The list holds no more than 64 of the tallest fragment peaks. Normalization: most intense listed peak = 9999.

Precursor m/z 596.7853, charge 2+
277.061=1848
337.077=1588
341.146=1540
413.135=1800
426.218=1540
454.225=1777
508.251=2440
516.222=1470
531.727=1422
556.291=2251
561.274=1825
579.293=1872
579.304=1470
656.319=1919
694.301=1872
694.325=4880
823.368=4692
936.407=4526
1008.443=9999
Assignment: AIANEDAFN(deam)AR, 90%
Elemental formula: C50H77N15O19 | Theoretical neutral mass: 1191.5520 Da | Intensity explained: 51% | Cleavages seen: 6 of 10 | Protein match: Minor head protein (A0AB39AIH1) | Location: 316-326
Identified fragments: y9 = 1008.44 | y6 = 694.33 | y7 = 823.37 | y4 = 508.25 | y5 = 579.29 | y10++ = 561.27

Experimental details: Proteolytic enzyme: trypsin. Mass spectrometer used: timsTOF HT.